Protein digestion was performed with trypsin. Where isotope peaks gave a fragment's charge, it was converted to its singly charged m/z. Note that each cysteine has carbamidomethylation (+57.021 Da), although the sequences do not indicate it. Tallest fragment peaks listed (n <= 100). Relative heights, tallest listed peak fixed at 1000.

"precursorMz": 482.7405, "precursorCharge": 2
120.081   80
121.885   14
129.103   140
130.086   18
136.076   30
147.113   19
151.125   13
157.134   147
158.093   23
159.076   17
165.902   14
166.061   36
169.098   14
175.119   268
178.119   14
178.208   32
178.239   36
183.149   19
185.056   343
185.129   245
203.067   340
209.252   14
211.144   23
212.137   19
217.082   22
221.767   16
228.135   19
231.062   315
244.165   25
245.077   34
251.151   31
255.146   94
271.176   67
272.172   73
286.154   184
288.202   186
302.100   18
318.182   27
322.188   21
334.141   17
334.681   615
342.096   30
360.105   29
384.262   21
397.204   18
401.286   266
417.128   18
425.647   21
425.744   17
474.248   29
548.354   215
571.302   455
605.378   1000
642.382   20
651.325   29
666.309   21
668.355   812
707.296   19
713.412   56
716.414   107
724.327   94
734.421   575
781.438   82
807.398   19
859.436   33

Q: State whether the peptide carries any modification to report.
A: No, there is none to report.

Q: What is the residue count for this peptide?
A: Its length is 8 residues.

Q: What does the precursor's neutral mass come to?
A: The neutral mass is 963.466 Da, from (m/z − 1.00728) × 2.

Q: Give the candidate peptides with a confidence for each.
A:
1. DDEGFLLR (confidence 99%)

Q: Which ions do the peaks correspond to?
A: imm. F 120.08; y1-NH3 158.09; y1 175.12; a2 203.07; internal DE-CO 217.08; b2 231.06; internal DE 245.08; y2-NH3 271.18; y2 288.20; internal DEG 302.10; internal GFL 318.18; internal EGF 334.14; b3-H2O 342.10; b3 360.11; y3-NH3 384.26; y3 401.29; b4 417.13; y4 548.35; y5 605.38; y6-H2O 716.41; y6 734.42

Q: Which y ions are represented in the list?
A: y1, y2, y3, y4, y5 and y6.